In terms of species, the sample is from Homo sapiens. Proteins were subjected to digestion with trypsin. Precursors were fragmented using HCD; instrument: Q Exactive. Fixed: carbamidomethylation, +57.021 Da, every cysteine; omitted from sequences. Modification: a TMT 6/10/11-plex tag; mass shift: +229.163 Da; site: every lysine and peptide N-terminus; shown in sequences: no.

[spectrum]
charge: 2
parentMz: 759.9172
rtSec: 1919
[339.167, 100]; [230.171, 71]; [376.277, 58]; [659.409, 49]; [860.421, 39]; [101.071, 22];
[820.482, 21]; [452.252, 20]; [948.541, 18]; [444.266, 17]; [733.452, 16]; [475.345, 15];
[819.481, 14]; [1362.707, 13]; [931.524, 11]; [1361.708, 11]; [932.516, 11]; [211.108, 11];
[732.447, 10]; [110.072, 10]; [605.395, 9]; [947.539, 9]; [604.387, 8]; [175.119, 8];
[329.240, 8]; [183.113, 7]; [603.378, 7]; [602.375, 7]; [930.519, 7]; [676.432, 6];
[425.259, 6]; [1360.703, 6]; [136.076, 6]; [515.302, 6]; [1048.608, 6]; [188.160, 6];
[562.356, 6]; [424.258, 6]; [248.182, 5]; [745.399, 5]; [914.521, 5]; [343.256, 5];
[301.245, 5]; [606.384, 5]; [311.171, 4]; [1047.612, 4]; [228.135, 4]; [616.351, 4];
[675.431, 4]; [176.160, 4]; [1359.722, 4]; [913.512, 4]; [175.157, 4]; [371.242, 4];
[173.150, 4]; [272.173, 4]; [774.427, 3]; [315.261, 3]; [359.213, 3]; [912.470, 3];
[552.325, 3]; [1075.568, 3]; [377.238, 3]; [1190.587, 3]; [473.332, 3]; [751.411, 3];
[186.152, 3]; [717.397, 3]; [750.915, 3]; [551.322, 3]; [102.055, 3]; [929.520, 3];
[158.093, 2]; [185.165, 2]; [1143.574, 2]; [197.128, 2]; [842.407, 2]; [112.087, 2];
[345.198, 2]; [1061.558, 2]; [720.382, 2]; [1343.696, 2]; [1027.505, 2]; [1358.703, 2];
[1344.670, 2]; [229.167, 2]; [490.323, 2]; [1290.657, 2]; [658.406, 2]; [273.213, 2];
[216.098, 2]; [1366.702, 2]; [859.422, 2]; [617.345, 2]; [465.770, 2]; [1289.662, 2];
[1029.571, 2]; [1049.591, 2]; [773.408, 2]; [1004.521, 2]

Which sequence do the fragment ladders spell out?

Neutral precursor mass: 1517.820 Da, from m/z 759.9172 at charge 2+.

y series, read from the C-terminus, starting from water plus a proton (19.018):
y1 376.277: +357.259 = K(+229.16)
y2 562.356: +186.079 = W
y3 659.409: +97.053 = P
y4 774.427: +115.018 = D
y6 1004.521: +230.094 = a mass that would fit E + T, or M + V
y7 1075.568: +71.047 = A
y8 1190.587: +115.019 = D
Final y -> MH+: 328.24 = V with the terminal +229.16

Take a proton (1.007) as the start and read the b series from the N-terminus:
b1 329.240: +328.233 = V with the terminal +229.16
b2 444.266: +115.026 = D
b3 515.302: +71.036 = A
b4 616.351: +101.049 = T
b5 745.399: +129.048 = E
b6 860.421: +115.022 = D
Delta (MH+ - H2O - last b): 640.40 = a gap, left open

The match is VDATEDPWK (calculated mass 1517.813 Da).

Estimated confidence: 0.99
Annotation: 376.277 = y1, 562.356 = y2, 659.409 = y3, 774.427 = y4, 1004.521 = y6, 1075.568 = y7, 1190.587 = y8, 329.240 = b1, 444.266 = b2, 515.302 = b3, 616.351 = b4, 745.399 = b5, 860.421 = b6, 842.407 = b6-18, 301.245 = a1, 717.397 = a5, 750.915 = precursor-18^2, 751.411 = precursor-17^2, 102.055 = imm(E), 230.171 = whole tag